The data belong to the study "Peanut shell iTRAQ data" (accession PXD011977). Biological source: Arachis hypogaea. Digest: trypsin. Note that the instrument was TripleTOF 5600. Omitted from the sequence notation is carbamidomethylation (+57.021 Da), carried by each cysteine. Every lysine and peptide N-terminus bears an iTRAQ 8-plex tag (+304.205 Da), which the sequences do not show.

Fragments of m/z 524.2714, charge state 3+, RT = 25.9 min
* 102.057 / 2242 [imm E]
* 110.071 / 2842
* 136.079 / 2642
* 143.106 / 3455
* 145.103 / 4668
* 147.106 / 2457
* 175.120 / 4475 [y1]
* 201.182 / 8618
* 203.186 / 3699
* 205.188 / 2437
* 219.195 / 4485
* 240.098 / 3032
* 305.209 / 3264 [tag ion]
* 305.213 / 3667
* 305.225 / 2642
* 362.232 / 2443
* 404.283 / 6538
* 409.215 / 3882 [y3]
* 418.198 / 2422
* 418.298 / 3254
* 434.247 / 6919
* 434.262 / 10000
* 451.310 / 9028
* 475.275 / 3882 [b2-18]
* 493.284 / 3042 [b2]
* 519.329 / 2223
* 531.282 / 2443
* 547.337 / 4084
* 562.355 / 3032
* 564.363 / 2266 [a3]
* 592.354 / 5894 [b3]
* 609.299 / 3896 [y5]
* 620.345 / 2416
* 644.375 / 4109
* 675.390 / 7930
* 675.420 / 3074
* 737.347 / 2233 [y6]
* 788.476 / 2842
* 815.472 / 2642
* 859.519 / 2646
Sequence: STVLEQAESFR
Match probability: 99%
Other contenders: none found
Chemical formula: C61[13C]7H111N18[15N]O23
Bond coverage: 6 of 10
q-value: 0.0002
Species: Arachis hypogaea
Neutral mass: 1569.792 Da